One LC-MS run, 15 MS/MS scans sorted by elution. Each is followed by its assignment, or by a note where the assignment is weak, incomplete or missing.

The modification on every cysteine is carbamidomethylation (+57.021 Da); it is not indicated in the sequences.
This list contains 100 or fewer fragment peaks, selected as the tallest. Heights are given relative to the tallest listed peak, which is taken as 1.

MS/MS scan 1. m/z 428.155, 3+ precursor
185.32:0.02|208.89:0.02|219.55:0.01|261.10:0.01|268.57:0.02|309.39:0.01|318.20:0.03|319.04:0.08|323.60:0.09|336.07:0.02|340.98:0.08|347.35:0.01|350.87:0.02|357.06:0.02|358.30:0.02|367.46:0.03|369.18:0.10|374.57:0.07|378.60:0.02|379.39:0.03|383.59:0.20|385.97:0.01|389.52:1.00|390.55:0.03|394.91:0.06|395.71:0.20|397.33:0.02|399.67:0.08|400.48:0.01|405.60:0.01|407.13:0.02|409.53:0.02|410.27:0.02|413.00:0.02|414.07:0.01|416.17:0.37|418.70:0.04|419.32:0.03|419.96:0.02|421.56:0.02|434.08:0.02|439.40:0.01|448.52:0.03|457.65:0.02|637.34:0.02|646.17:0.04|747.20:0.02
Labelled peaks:
y3^2	185.32
y5^2	319.04
b5^2	323.60
y3	369.18
prec-H3PO4^3	395.71
b3-H2O or y7-H2O^2	416.17
b3	434.08
b5	646.17
b6	747.20
Match: HDT(ph)PDTS(ph)PPR, strong, 90%
Theoretical neutral mass: 1281.4428 Da; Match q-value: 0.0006; Taxon: Mus musculus; Order taken from the database: H1-T3, P4-D5, P8-R10

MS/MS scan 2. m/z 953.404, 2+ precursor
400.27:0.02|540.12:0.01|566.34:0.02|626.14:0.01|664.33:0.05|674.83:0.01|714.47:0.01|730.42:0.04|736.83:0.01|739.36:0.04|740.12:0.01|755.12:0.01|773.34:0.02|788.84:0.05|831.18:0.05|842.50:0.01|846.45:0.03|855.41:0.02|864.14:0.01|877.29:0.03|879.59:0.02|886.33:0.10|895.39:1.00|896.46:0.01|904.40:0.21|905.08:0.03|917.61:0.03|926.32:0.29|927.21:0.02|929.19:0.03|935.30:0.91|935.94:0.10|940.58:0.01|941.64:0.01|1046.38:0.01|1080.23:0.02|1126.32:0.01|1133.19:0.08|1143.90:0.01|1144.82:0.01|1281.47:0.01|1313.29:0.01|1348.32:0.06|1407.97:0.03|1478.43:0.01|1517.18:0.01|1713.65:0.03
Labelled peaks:
y5-H3PO4	566.34
y5	664.33
y12-H2O^2	730.42
y12^2	739.36
y13^2	788.84
y6	831.18
prec-H3PO4^2	904.40
b9-H2O	929.19
y9	1133.19
y11	1348.32
b15-H2O	1713.65
Match: ETVVESQSSQS(ph)PS(ph)PKR, moderate, 70%; alternatively ETVVESQSS(ph)QSPS(ph)PKR, very weak, 20%; alternatively ETVVESQS(ph)SQSPS(ph)PKR, very weak, 5%
These differ only in where the modification sits.
Taxon: Mus musculus

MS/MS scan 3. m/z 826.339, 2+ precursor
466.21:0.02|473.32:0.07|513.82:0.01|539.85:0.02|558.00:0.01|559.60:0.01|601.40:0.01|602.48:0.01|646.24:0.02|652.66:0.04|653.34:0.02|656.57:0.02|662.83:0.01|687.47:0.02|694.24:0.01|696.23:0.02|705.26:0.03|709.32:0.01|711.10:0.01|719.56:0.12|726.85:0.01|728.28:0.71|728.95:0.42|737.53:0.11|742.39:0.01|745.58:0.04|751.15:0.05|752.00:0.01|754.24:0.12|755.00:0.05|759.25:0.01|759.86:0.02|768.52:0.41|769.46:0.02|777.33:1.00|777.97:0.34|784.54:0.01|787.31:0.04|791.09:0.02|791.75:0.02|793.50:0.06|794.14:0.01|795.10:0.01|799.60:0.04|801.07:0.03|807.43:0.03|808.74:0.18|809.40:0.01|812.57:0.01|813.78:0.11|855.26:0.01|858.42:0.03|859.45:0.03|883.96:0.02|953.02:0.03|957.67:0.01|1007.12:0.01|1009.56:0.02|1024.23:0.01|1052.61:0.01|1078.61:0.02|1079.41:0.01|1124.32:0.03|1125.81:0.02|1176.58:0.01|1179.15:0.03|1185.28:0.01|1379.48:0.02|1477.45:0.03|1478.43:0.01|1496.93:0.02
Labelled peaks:
y4	473.32
b7-H3PO4	696.23
y12-H3PO4^2	705.26
y12^2	754.24
prec-H3PO4^2	777.33
y7	858.42
b9-H3PO4	953.02
y9	1124.32
b10	1179.15
b13-H3PO4	1379.48
b13	1477.45
b13 iso1	1478.43
Match: SGSES(ph)S(ph)VEQKNLAR, moderate, 80%; alternatively SGS(ph)ESS(ph)VEQKNLAR, very weak, 15%
These differ only in where the modification sits.
Taxon: Mus musculus

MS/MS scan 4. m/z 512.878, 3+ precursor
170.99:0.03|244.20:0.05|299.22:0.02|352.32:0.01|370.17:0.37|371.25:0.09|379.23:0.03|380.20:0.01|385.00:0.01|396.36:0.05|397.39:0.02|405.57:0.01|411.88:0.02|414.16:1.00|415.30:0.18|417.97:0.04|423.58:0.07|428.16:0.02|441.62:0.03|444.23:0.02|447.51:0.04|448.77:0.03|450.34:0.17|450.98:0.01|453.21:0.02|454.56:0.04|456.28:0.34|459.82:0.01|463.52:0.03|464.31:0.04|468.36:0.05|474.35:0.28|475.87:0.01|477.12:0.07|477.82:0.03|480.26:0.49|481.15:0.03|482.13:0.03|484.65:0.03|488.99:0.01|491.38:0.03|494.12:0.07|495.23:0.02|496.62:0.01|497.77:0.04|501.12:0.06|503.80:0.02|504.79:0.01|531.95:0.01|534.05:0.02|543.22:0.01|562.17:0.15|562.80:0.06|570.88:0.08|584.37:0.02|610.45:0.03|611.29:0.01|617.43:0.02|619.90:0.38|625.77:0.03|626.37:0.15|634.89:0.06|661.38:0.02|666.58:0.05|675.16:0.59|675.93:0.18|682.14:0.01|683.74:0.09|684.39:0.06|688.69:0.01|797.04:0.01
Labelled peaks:
b2	170.99
y2-H3PO4	244.20
b3	299.22
b4	414.16
b4 iso1	415.30
y7-H3PO4^2	428.16
b9-H3PO4^2	448.77
y11-H2O^3	450.34
y3	456.28
y7^2	477.12
prec-H3PO4^3	480.26
b9^2	497.77
y9^2	562.17
y10-H3PO4^2	570.88
y10^2	619.90
y11-H3PO4^2	634.89
y11^2	683.74
Match: GLQDGLRS(ph)SSNS(ph)R, weak, 55%; alternatively GLQDGLRSS(ph)SNS(ph)R, very weak, 20%; alternatively GLQDGLRS(ph)SS(ph)NSR, very weak, 10%; alternatively GLQDGLRSS(ph)S(ph)NSR, very weak, 10%
These differ only in where the modification sits.
Taxon: Mus musculus

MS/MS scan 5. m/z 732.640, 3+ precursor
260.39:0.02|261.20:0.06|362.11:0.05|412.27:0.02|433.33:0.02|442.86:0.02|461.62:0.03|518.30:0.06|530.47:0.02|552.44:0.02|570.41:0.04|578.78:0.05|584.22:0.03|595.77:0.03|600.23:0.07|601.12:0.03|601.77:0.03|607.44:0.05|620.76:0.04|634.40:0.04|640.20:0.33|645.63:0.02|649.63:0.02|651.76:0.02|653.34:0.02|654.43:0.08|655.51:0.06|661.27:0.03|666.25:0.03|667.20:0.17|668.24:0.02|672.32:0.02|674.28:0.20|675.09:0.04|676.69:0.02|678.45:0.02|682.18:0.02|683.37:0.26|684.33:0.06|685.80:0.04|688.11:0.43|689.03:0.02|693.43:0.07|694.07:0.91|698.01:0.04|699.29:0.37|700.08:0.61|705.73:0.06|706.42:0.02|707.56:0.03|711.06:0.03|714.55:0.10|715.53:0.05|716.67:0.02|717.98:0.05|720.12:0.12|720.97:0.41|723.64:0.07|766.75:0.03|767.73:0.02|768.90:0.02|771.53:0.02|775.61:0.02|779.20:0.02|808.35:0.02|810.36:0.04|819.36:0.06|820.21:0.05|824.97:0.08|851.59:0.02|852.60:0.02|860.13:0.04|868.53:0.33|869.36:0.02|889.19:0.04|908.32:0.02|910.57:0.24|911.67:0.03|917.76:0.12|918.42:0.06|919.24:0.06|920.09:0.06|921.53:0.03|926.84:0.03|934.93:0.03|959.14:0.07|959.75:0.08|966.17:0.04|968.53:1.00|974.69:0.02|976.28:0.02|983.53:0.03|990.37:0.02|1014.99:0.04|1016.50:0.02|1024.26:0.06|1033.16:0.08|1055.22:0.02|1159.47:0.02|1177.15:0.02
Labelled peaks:
b2	261.20
b3	362.11
y5	570.41
y12-H3PO4^2 or y18-H2O^3	640.20
prec-H3PO4^3	700.08
y16^2	868.53
y17^2	917.76
y8	921.53
y18^2	968.53
y19^2	1033.16
Match: METVSNASSSS(ph)NPSS(ph)PGRIK, weak, 50%; alternatively METVSNASS(ph)SSNPSS(ph)PGRIK, very weak, 15%; alternatively METVSNASSS(ph)SNPSS(ph)PGRIK, very weak, 15%; alternatively METVSNASSSS(ph)NPS(ph)SPGRIK, very weak, 10%
These differ only in where the modification sits.
Taxon: Mus musculus

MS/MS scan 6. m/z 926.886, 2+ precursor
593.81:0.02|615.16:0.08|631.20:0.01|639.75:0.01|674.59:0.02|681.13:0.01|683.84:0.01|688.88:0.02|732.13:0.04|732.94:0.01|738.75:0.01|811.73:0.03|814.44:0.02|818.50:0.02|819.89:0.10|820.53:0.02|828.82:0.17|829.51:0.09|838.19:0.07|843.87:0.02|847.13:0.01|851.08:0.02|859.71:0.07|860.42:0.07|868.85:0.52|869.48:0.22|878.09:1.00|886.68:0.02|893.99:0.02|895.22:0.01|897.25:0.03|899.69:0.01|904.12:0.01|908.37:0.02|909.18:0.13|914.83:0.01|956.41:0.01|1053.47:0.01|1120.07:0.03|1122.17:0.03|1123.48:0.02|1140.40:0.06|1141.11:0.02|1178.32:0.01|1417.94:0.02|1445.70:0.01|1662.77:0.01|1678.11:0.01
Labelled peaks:
y5	615.16
y12^2	732.13
y7	869.48
prec-H3PO4^2	878.09
b7	897.25
b10-H3PO4	1140.40
Match: FLESPS(ph)RSSS(ph)PTNQR, very weak, 35%; alternatively FLES(ph)PSRSSS(ph)PTNQR, very weak, 25%; alternatively FLESPS(ph)RSS(ph)SPTNQR, very weak, 10%; alternatively FLES(ph)PSRSS(ph)SPTNQR, very weak, 10%
These differ only in where the modification sits.
Taxon: Mus musculus

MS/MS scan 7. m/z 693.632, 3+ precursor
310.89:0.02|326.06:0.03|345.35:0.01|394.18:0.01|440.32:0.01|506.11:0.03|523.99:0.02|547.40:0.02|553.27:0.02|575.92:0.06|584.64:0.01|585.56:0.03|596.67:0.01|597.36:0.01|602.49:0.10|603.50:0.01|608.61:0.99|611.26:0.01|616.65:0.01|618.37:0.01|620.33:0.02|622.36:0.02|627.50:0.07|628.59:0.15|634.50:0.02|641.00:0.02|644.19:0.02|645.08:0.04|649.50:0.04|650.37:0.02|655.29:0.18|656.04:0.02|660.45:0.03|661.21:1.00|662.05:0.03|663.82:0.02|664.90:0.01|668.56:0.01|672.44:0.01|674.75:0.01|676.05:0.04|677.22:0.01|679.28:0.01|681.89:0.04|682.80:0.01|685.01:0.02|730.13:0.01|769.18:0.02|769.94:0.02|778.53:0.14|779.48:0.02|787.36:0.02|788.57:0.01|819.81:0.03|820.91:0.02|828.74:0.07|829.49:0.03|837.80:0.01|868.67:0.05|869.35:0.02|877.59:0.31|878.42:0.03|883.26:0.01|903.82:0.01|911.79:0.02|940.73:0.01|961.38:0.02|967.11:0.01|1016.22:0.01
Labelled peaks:
b3	326.06
y5-H2O	602.49
y5-H2O iso1	603.50
y16-H3PO4^3	608.61
y5	620.33
prec-H3PO4^3	661.21
y13^2	778.53
y6	787.36
y15^2	877.59
Match: TGS(ph)PTPSNQLNDS(ph)PTFKK, moderate, 80%; alternatively TGSPT(ph)PSNQLNDS(ph)PTFKK, very weak, 10%
These differ only in where the modification sits.
Taxon: Mus musculus

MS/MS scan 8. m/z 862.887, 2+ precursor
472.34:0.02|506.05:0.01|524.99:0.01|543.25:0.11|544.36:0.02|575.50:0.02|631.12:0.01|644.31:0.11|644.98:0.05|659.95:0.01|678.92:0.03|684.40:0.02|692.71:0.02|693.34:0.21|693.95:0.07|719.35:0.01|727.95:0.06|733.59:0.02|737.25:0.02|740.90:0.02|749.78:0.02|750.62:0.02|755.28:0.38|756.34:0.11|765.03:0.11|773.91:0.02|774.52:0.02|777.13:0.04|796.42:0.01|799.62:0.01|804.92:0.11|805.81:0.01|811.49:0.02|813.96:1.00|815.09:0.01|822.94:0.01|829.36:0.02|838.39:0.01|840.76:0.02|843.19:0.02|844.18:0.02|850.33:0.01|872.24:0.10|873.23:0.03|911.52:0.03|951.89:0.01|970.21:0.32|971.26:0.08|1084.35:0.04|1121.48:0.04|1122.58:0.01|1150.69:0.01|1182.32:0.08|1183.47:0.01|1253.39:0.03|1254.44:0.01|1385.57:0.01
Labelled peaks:
y4	472.34
b5-H3PO4	506.05
y5	543.25
y5 iso1	544.36
y12-H3PO4^2	644.31
y12-H2O^2	684.40
y12^2	693.34
y13-H3PO4^2	727.95
y7	755.28
y7 iso1	756.34
prec-H3PO4^2	813.96
b8-H3PO4	872.24
b8-H3PO4 iso1	873.23
y8	911.52
b8	970.21
b8 iso1	971.26
b10-H3PO4	1084.35
y10	1121.48
y10 iso1	1122.58
b10	1182.32
b10 iso1	1183.47
b11	1253.39
b11 iso1	1254.44
Match: TAS(ph)PS(ph)PLRPDAPVEK, very strong, 98%
Theoretical neutral mass: 1723.7583 Da; Taxon: Mus musculus; Order taken from the database: T1-S3, P4-S5, P6-L7, P9-D10, P12-K15

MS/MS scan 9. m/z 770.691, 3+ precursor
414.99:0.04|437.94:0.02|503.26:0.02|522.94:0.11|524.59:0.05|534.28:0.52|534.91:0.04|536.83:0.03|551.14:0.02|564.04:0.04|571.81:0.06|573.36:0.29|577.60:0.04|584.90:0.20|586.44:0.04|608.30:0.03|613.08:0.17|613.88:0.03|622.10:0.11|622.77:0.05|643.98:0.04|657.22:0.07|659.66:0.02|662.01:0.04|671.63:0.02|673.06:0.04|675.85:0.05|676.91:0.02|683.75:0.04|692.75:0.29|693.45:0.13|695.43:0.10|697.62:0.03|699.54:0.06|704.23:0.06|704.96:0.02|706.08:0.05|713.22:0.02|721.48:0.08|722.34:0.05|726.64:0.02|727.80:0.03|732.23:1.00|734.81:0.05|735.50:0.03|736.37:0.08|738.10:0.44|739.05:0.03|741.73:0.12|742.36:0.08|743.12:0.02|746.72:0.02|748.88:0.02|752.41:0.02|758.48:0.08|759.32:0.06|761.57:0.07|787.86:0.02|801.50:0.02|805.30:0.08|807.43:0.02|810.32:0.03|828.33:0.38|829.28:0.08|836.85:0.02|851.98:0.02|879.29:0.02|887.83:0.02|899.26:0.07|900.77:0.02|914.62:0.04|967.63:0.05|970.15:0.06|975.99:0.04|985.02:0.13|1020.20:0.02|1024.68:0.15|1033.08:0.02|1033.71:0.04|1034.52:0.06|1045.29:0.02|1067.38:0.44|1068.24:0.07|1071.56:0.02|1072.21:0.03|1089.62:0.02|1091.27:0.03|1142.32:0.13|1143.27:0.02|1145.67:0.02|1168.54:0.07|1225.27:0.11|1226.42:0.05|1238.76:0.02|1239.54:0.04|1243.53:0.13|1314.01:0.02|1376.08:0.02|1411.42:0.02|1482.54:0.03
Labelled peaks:
b12-H3PO4^2	522.94
y11^2	534.28
b12^2	571.81
b13-H3PO4^2	573.36
y12^2	584.90
b6	608.30
b13-H2O^2	613.08
b13^2 or b14-H3PO4^2	622.10
b15-H3PO4^2	657.22
b16-H3PO4^2	692.75
y15-H2O^2	695.43
y15^2	704.23
prec-H3PO4^3	738.10
b16^2 or b17-H3PO4^2	741.73
y16^2	787.86
b9-H3PO4	805.30
y8-H2O	810.32
y8	828.33
y8 iso1	829.28
y18^2	851.98
y9	899.26
b22-H3PO4^2	985.02
y11	1067.38
y11 iso1	1068.24
b12	1142.32
b12 iso1	1143.27
y12	1168.54
b13-H2O	1225.27
b13-H2O iso1	1226.42
y13	1239.54
b13	1243.53
b15	1411.42
b16	1482.54
Match: RAAS(ph)AAGAS(ph)PAATPAAPESGTIPK, strong, 90%
Theoretical neutral mass: 2309.0454 Da; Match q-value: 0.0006; Taxon: Mus musculus; Order taken from the database: R1-A6, G7-A8, P10-A11, P14-A15, P17-K24

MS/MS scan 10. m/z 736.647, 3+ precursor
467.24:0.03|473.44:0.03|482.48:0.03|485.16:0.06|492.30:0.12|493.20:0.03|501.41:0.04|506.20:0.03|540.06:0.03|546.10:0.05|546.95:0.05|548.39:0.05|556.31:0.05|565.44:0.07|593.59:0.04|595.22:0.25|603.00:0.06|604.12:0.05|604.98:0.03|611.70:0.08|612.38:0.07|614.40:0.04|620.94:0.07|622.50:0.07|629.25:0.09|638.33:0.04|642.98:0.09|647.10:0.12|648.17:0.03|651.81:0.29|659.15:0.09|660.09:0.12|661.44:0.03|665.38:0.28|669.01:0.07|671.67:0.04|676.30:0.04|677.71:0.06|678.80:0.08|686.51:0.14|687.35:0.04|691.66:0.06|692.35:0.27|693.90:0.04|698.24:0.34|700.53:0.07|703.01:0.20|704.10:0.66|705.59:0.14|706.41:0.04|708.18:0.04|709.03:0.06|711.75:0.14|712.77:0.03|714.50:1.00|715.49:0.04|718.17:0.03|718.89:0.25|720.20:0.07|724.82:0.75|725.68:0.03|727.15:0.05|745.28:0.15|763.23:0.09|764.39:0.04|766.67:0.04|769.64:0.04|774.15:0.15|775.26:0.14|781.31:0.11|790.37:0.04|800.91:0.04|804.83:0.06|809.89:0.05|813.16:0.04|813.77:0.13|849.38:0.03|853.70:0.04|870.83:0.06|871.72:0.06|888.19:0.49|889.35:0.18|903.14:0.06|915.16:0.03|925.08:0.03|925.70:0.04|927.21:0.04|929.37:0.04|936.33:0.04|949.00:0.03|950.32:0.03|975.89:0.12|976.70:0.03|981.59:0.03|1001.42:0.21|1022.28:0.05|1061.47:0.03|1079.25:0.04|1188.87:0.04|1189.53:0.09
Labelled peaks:
y4	492.30
y4 iso1	493.20
b11-H2O^2	595.22
b12-H3PO4^2	611.70
b12-H2O^2	651.81
y5	659.15
y12-H3PO4^2	665.38
b13-H3PO4^2	669.01
y6-H3PO4	676.30
prec-H3PO4^3	704.10
y12^2	714.50
b7-H2O	763.23
b7	781.31
y7-H3PO4	790.37
b15-H3PO4^2	809.89
y14^2	813.77
y7 or y15-H2O^2	888.19
y17^2	975.89
y8	1001.42
b11-H2O	1189.53
Match: EKTGS(ph)PTPSNQLNDS(ph)PTFK, moderate, 75%; alternatively EKTGSPT(ph)PSNQLNDS(ph)PTFK, very weak, 10%; alternatively EKT(ph)GSPTPSNQLNDS(ph)PTFK, very weak, 10%
These differ only in where the modification sits.
Taxon: Mus musculus

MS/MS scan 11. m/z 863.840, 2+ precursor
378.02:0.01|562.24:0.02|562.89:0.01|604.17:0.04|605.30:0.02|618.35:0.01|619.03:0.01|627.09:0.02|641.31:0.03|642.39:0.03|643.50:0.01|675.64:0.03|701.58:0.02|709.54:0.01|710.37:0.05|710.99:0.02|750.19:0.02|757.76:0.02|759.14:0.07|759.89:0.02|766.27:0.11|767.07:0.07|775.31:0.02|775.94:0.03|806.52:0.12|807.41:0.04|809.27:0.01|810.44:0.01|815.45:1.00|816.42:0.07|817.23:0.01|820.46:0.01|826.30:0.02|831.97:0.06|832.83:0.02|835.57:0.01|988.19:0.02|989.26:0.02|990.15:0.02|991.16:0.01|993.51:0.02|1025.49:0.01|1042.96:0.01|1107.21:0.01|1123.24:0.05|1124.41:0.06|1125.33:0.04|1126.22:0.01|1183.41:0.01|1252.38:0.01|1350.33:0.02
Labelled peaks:
b5	604.17
y5	641.31
y6-H3PO4	710.37
y9-H3PO4	1025.49
y9	1123.24
Match: LPS(ph)PEPSMS(ph)PTMHR, strong, 90%; alternatively LPS(ph)PEPS(ph)MSPTMHR, very weak, 10%
These differ only in where the modification sits.
Theoretical neutral mass: 1725.6657 Da; Taxon: Mus musculus; Order taken from the database: L1-E5, P6-S9, P10-R14

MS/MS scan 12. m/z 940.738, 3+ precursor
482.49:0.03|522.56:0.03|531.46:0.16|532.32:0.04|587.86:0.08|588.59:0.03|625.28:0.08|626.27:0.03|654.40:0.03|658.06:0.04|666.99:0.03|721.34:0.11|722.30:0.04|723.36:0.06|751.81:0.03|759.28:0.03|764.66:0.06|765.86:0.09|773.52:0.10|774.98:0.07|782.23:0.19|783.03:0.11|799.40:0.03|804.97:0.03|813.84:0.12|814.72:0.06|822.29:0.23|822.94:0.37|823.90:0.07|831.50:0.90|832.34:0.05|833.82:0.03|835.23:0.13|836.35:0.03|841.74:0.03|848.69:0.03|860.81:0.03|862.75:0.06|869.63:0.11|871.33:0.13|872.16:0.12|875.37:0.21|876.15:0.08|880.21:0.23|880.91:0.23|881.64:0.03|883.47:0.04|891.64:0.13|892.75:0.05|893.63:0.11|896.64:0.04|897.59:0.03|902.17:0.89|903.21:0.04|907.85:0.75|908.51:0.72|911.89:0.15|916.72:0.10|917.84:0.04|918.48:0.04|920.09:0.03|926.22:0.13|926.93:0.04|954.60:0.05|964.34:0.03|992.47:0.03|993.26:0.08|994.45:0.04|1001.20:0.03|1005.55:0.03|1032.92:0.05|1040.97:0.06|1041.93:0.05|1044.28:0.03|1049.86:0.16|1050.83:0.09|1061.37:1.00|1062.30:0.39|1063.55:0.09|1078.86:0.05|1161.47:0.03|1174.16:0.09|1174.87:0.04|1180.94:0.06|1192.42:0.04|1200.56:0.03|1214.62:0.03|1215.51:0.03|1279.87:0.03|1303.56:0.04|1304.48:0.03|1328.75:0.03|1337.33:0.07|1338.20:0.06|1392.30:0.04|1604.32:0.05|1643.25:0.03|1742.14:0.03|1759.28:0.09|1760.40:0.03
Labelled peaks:
y9^2	531.46
y10^2	587.86
b14-H3PO4^2	666.99
y6	721.34
b15^2	759.28
b16-H3PO4^2	774.98
b17-H3PO4^2	831.50
y7	835.23
y7 iso1	836.35
b17-H2O^2 or y15-H3PO4^2	871.33
b17^2 or b18-H3PO4^2	880.21
prec-H3PO4^3	907.85
b19^2	993.26
b21-H3PO4^2	1049.86
y9	1061.37
y9 iso1	1062.30
y21^2	1161.47
b23-H3PO4^2	1174.87
y11	1303.56
Match: GGNNRGSPGALS(ph)S(ph)DSELPENPYSQVK, moderate, 65%; alternatively GGNNRGSPGALS(ph)SDS(ph)ELPENPYSQVK, very weak, 20%; alternatively GGNNRGSPGALSS(ph)DS(ph)ELPENPYSQVK, very weak, 10%
These differ only in where the modification sits.
Taxon: Mus musculus

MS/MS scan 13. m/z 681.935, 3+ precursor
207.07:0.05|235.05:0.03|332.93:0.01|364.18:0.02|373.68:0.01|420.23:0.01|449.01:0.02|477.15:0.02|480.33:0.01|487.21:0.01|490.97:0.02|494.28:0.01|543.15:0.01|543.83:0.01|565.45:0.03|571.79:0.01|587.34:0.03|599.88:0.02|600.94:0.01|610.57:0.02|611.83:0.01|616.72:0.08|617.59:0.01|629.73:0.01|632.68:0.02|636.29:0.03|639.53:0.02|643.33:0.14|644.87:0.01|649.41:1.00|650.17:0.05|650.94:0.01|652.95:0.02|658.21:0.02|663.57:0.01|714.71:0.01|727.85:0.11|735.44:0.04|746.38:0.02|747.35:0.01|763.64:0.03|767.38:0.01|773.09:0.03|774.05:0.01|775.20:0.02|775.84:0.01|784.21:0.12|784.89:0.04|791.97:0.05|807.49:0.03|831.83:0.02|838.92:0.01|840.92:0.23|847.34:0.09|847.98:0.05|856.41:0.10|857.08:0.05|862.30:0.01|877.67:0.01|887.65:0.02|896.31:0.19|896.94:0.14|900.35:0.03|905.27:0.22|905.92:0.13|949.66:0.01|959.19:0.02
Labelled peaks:
a2	207.07
b2	235.05
b3	364.18
b11-H3PO4^2	587.34
b11^2	636.29
prec-H3PO4^3	649.41
y13^2	727.85
y14-H3PO4^2	735.44
b14-H3PO4^2	763.64
y7	773.09
y7 iso1	774.05
y14^2	784.21
y15-H3PO4^2	791.97
b15-H3PO4^2	807.49
y15^2	840.92
b15-H2O^2	847.34
b15^2 or y16-H3PO4^2	856.41
y16-H2O^2	896.31
b17-H3PO4^2	900.35
y16^2	905.27
y9	959.19
Match: SFEILRGS(ph)DGEDS(ph)ASGEK, strong, 85%; alternatively SFEILRGS(ph)DGEDSAS(ph)GEK, very weak, 10%
These differ only in where the modification sits.
Theoretical neutral mass: 2042.7871 Da; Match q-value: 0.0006; Taxon: Mus musculus; Order taken from the database: S1-F2, R6-D9, G10-E11, D12-K18

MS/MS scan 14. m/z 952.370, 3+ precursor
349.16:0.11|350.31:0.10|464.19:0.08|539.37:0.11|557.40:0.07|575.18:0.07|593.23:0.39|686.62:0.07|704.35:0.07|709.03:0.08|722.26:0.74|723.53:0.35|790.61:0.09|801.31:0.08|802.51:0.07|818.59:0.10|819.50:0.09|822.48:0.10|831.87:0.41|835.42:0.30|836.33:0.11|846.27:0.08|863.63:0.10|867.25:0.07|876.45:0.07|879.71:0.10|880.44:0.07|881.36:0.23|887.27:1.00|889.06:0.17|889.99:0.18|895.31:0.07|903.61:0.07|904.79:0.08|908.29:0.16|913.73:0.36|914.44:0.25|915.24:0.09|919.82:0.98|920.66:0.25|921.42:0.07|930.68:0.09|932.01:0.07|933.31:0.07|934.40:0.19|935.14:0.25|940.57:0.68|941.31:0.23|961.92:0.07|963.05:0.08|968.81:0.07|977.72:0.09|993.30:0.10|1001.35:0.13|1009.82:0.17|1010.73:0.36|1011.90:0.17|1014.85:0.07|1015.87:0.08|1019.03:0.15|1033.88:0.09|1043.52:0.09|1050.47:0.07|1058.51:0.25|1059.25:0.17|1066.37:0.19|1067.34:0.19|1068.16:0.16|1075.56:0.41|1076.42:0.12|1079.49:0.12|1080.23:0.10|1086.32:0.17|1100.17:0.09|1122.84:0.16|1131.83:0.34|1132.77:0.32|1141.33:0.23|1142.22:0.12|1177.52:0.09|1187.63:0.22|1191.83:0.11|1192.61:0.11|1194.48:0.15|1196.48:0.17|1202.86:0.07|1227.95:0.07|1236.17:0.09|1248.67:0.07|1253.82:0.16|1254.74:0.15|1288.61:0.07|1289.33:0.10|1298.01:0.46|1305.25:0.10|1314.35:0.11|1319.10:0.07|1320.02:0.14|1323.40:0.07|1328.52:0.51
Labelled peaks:
y3	349.16
y4	464.19
y5	593.23
y6-H2O	704.35
y6	722.26
b8-H2O or y13-H2O^2	801.31
b14-H2O^2	822.48
y7	835.42
y7 iso1	836.33
b15^2	889.06
b9-H2O	914.44
prec-H3PO4^3	919.82
y8-NH3	933.31
b17-H3PO4^2	961.92
b17^2	1010.73
y16^2	1019.03
b18-H2O^2	1058.51
y17^2	1075.56
y9	1079.49
b19^2	1131.83
b20-H2O^2	1187.63
y10	1194.48
b20^2	1196.48
b22-H3PO4^2	1248.67
b21^2	1253.82
b22-H2O^2	1288.61
y22-H2O^2	1319.10
y11	1323.40
Match: SLSDATMLIHS(ph)S(ph)EEDEDLEEDSSR, moderate, 80%; alternatively S(ph)LSDATMLIHS(ph)SEEDEDLEEDSSR, very weak, 5%
These differ only in where the modification sits.
Taxon: Mus musculus

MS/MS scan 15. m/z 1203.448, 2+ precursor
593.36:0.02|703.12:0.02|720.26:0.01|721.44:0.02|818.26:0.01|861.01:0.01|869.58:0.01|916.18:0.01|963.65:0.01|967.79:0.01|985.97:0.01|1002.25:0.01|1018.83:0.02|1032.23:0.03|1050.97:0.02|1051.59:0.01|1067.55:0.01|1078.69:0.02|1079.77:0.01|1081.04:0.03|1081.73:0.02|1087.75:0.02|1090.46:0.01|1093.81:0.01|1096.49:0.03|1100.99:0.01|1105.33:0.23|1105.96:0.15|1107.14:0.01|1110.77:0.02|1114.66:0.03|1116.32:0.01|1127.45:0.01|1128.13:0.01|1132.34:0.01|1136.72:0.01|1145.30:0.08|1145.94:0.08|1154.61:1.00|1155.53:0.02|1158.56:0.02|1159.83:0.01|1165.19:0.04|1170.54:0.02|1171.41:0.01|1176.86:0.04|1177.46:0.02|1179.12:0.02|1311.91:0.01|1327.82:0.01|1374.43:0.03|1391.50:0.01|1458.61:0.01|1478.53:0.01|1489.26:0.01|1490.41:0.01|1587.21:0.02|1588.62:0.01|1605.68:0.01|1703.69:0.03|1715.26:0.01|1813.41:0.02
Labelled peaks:
y5	593.36
b6	703.12
b7-H3PO4	720.26
y6	721.44
b9	1032.23
y9	1078.69
y9 iso1	1079.77
prec-H3PO4^2	1154.61
y11	1374.43
y14-H3PO4	1605.68
y14	1703.69
Match: SSMS(ph)DDDVDS(ph)EDELKMMIAK, strong, 95%
Theoretical neutral mass: 2404.8763 Da; Taxon: Mus musculus; Order taken from the database: S1-D6, D7-D9, S10-E11, D12-L14, M16-K20

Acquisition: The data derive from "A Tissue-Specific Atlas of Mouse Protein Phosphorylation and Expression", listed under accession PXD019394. In terms of species, the sample is from Mus musculus. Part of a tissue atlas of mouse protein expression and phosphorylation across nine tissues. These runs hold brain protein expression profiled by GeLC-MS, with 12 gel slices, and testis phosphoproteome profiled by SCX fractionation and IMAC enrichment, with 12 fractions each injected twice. Tissue protein extracts separated by SDS-PAGE (65 µg), gel slices digested in-gel with trypsin; phosphopeptides enriched by SCX fractionation and IMAC; LC-MS/MS on LTQ-Velos-Orbitrap. Conditions of this sample: run type: fraction series; material: testis; extract: phosphopeptides, SCX-IMAC enrichment; fraction: 5. The digest was prepared with trypsin. Fragmented by CID. Fragment tolerance: 0.5 m/z.